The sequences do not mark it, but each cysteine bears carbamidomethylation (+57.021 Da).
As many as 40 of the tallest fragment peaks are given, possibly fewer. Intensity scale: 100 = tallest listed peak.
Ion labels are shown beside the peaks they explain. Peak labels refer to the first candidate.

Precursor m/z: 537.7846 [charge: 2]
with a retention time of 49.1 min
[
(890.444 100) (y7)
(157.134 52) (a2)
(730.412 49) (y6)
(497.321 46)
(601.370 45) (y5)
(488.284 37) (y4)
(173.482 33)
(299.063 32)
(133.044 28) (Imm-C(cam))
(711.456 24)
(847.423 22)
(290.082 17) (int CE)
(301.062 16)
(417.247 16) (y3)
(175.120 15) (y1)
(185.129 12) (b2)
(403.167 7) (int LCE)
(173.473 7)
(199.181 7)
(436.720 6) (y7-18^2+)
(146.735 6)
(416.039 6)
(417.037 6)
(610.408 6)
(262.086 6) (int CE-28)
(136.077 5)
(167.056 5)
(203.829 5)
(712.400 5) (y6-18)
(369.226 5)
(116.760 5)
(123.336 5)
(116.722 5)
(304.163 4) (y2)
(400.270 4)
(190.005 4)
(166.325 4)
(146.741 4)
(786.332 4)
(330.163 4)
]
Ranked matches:
* ALCELALER (confidence 99%)
Modifications: only the fixed ones; Chemical formula: C45H79N13O15S; Explained intensity: 60%; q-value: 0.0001; Organism: Nitratidesulfovibrio vulgaris; Precursor neutral mass: 1073.555 Da

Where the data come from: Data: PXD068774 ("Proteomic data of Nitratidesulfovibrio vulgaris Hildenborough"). The sample is from Nitratidesulfovibrio vulgaris str. Hildenborough. Experimental condition: strain: Hildenborough DSM 644; material: whole cell pellet; treatment: no sulfamethoxazole; dose: 0 µM; medium: hydrogen, acetate, sulfate; time: day 31, late stationary phase; extract: tryptic digest of crude extract. Proteolytic enzyme: trypsin. Fragment spectra were generated by HCD and measured on Orbitrap Fusion.